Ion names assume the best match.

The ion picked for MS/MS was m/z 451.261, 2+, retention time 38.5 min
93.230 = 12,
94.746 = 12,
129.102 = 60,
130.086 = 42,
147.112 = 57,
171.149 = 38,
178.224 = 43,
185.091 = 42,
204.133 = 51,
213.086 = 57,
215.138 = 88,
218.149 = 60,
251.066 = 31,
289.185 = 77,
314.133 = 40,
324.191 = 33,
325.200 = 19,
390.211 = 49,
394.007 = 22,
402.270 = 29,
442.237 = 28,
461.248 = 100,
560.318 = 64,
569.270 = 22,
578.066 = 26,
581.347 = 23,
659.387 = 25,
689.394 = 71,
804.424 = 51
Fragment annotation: 129.102: y1-H2O, 130.086: y1-NH3, 147.112: y1, 204.133: y2, 215.138: a2, 324.191: b3-H2O, 390.211: y3, 461.248: y4, 560.318: y5, 659.387: y6
Top candidate: ELVVAWGK - 0.99
Modified residues: none | Explained intensity: 45% | Backbone bonds with an ion: 6 of 7 | Residues whose order the peaks leave open: E1-L2

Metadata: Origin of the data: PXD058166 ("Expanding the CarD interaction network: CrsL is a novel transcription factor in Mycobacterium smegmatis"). The sample originates from Mycolicibacterium smegmatis. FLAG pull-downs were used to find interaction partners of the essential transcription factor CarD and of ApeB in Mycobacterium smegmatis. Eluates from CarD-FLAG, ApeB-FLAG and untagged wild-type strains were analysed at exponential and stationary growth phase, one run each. Sample details: material: cells; genotype: wild type (untagged); time: stationary phase (24 h); medium: Middlebrook 7H9 with 0.2% glycerol and 0.05% Tween 80; extract: anti-FLAG immunoprecipitation eluate. Protease: trypsin. Spectra were recorded on Orbitrap Fusion Lumos using HCD fragmentation.